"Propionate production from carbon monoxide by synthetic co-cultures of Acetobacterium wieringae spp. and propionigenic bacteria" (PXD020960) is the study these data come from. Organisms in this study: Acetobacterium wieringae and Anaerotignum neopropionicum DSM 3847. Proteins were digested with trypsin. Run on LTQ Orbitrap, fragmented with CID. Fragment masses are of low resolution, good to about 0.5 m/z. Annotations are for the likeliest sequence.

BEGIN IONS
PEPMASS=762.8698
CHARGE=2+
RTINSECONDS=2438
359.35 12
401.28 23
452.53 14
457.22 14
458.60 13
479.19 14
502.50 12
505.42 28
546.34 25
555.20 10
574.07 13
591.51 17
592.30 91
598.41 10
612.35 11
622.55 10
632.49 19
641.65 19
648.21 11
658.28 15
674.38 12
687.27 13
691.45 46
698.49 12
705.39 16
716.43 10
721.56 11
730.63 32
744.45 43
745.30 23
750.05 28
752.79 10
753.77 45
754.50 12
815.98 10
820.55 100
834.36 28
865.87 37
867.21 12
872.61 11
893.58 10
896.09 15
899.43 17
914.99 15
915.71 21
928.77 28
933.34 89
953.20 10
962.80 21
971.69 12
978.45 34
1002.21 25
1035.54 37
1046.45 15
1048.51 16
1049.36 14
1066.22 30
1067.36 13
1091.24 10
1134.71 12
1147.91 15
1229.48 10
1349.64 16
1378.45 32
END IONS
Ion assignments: y4+ (505.42), y6+ (691.45), y7+ (820.55), y9+ (1046.45), b4+ (479.19), b6+ (705.39), b7+ (834.36), b12+ (1378.45), y6-NH3+ (674.38), b6-H2O+ (687.27), b11-H2O+ (1229.48), y5+ or b5+ (592.30), y8+ or b8+ (933.34), precursor-H2O++ (753.77)
Rank 1: M[Oxidation]DDTLIEVSNLMK [0.99]
Modifications: oxidation on M1; Molecular formula: C63H109N15O24S2; Monoisotopic mass: 1523.7211 Da; Precursor mass error: +2.6 ppm; Bond coverage: 5 of 12; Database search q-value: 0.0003; Protein: Alanine--tRNA ligase (alaS, A0ABY6HCI4); Residues: 712-724; Taxon: Acetobacterium wieringae; Observed mass: 1523.725 Da; Order not shown by the fragments: M1-T4, V8-S9, N10-M12